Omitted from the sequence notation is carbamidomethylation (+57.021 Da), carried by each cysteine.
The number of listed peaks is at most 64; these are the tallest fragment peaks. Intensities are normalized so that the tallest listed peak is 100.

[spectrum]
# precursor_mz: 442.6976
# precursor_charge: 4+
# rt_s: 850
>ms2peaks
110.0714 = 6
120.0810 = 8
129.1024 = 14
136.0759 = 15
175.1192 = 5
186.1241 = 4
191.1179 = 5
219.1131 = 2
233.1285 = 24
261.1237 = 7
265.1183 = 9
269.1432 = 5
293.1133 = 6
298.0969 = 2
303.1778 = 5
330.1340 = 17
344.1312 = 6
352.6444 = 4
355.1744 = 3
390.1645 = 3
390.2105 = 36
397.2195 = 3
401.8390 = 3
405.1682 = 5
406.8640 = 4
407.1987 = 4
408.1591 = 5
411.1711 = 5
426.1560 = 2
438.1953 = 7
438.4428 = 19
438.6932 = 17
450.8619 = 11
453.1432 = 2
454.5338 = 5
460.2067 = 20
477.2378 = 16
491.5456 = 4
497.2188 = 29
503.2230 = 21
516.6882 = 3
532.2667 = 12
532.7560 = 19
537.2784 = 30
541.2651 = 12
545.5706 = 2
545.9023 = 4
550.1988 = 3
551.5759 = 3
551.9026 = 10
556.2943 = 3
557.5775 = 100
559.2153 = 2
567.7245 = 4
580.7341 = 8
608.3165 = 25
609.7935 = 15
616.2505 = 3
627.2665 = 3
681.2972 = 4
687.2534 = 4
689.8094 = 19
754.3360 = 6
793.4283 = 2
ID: PYECHQCGKAFSQR
Conf.: high, 99%
Modifications: only the fixed ones; Precursor error: -0.2 ppm; Measured neutral mass: 1766.761 Da; Stretches of unproven order: none
Assigned peaks: 175.1192 (y1), 303.1778 (y2), 390.2105 (y3), 537.2784 (y4), 269.1432 (y4++), 608.3165 (y5), 793.4283 (y7), 397.2195 (y7++), 477.2378 (y8++), 541.2651 (y9++), 609.7935 (y10++), 406.8640 (y10+++), 689.8094 (y11++), 460.2067 (y11+++), 754.3360 (y12++), 503.2230 (y12+++), 557.5775 (y13+++), 261.1237 (b2), 390.1645 (b3), 550.1988 (b4), 687.2534 (b5), 344.1312 (b5++), 408.1591 (b6++), 516.6882 (b8++), 580.7341 (b9++), 616.2505 (b10++), 411.1711 (b10+++), 532.7560 (y9-NH3++), 681.2972 (y11-NH3++), 233.1285 (a2), 438.1953 (precursor-H2O++++), 438.4428 (precursor-NH3++++), 186.1241 (int GK), 191.1179 (int AF-CO), 219.1131 (int AF), 265.1183 (int YE-CO), 293.1133 (int YE), 298.0969 (int CH), 426.1560 (int CHQ), 453.1432 (int YEC), 110.0714 (imm H), 120.0810 (imm F), 136.0759 (imm Y), 407.1987 (y10+++ 13C), 438.6932 (precursor-NH3++++ 13C)

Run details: The sample: run type: standard. Fragmentation: HCD. Source: synthetic peptides.